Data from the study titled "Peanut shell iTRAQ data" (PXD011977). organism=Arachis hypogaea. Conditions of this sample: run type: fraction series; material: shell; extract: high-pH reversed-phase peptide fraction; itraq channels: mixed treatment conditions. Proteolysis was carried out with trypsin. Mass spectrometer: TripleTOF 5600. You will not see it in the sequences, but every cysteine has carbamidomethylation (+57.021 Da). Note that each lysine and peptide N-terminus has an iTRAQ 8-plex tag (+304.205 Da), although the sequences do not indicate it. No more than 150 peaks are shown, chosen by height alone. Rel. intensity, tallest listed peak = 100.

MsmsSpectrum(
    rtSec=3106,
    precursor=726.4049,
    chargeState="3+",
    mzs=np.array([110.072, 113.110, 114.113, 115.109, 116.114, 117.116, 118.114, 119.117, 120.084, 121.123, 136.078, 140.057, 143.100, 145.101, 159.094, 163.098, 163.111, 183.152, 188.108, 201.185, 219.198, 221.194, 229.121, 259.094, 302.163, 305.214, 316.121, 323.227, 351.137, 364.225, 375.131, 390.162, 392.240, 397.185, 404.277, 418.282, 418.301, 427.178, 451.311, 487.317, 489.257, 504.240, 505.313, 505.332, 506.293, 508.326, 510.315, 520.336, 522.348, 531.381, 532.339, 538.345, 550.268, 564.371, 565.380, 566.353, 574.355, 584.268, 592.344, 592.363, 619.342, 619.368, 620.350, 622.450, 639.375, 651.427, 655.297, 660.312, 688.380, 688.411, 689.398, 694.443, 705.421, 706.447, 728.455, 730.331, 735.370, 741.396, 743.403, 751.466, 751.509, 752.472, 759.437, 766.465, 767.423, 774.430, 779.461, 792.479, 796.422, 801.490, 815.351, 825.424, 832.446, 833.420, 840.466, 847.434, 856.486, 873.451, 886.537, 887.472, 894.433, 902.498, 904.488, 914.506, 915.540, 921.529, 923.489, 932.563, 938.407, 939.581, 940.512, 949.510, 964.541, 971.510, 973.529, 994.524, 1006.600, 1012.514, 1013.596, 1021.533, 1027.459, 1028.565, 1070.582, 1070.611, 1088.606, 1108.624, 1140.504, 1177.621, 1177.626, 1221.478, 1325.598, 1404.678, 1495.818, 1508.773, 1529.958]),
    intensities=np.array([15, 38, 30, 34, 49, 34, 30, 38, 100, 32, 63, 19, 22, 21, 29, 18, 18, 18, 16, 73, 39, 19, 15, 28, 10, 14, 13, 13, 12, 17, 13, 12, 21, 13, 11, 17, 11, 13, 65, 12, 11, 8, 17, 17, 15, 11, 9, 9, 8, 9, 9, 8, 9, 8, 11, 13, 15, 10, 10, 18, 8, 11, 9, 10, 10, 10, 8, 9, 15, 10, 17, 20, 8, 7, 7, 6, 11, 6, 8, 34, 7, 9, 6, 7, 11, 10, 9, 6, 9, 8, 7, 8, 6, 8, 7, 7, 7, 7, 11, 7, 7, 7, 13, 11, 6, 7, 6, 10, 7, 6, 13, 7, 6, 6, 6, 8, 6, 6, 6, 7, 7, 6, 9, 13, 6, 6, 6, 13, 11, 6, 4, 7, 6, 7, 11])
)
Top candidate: ILYGYVGIAEDLDK 0.99
Mods: only the fixed ones; Molecular formula: C87[13C]14H161N21[15N]2O29; Calculated mass: 2176.2241 Da; Mass error: -14.3 ppm; Explained intensity: 27%; Bonds covered: 10 of 13; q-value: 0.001
Peaks accounted for: y1 (451.311); y2 (566.353); y5 (923.489); y6 (994.524); b1 (418.301); b2 (531.381); b3 (694.443); b4 (751.466); b6 (1013.596); b7 (1070.611); y6-NH3++ (489.257); Imm-Y (136.078); cleaved tag (305.214); tag reporter (113.110); tag reporter (114.113); tag reporter (115.109); tag reporter (116.114); tag reporter (117.116); tag reporter (118.114); tag reporter (119.117); b4 isotope (752.472)